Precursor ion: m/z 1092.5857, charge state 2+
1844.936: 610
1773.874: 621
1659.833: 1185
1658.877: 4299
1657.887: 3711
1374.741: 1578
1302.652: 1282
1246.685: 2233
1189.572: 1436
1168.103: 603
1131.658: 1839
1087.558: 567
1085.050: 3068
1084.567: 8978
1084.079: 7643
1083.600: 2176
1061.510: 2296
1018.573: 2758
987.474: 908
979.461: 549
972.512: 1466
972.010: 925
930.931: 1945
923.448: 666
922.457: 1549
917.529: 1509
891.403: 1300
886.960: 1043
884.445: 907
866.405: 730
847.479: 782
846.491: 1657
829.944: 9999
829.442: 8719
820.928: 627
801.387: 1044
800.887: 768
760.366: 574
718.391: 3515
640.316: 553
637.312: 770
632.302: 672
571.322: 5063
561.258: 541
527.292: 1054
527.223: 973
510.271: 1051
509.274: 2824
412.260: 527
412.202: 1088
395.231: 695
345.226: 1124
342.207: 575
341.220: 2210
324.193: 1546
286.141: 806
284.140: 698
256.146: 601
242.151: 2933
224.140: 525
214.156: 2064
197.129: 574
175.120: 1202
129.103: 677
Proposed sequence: QLVADPWQDITAKFPEGLR [near certain, 99%]
Modified residues: none
Bond coverage: 14 of 18
Protein: Small ribosomal subunit protein bS1 (rpsA, Q726F8)
Position in protein: 277-295
Species: Nitratidesulfovibrio vulgaris
Fragment assignments: 175.120 y1 | 214.156 a2 | 224.140 b2-H2O | 242.151 b2 | 256.146 int(PW-CO) | 284.140 int(PW) | 286.141 int(VAD) | 324.193 b3-NH3 | 341.220 b3 | 345.226 y3 | 395.231 b4-NH3 | 412.202 int(PWQ) | 412.260 b4 | 509.274 b5-H2O | 571.322 y5 | 640.316 int(PWQDI) | 718.391 y6 | 820.928 y14-NH3^2 | 829.442 y14^2 | 829.944 y14^2 M+1 | 846.491 y7 | 886.960 y15^2 | 917.529 y8 | 972.010 y17^2 | 972.512 y17^2 M+1 | 1018.573 y9 | 1131.658 y10 | 1246.685 y11 | 1374.741 y12 | 1657.887 y14 | 1658.877 y14 M+1

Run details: Species in the dataset: Nitratidesulfovibrio vulgaris str. Hildenborough and Methanococcus maripaludis S2. Peptides were produced with trypsin as the protease. Fragmentation by HCD; spectra measured on Orbitrap Exploris 480.